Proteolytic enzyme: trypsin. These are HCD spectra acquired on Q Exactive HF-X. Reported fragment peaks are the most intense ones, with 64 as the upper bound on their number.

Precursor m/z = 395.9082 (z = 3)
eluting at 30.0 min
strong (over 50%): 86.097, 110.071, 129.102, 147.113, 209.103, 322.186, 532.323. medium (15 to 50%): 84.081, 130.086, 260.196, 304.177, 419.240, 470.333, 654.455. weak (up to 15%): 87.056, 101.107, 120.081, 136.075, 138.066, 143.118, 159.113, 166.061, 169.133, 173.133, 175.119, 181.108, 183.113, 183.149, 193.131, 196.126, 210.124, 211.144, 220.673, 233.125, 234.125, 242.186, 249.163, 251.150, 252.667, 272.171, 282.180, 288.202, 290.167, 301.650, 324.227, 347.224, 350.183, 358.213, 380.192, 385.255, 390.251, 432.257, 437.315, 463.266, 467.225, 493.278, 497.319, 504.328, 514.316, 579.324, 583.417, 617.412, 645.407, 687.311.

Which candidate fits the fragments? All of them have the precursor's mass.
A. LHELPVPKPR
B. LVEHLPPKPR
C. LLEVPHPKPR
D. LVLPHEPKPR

A

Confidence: 99%
Fragment assignments:
mz,ion
175.119,y1 +R
272.171,y2 +P
497.319,y4 +PK
249.163,y4^2
347.224,y6^2 +PV
358.213,y9^3 +HEL
251.150,b2 +LH
380.192,b3 +E
493.278,b4 +L
84.081,imm(K-17)
86.097,imm(L/I)
101.107,imm(K)
110.071,imm(H)
Likely also present: HAIPIIK (2+), giving y1 147.113, b2 209.103, y2 260.196, b3 322.186, b4 419.240, y4 470.333, b5 532.323, y5 583.417, b6 645.407, y6 654.455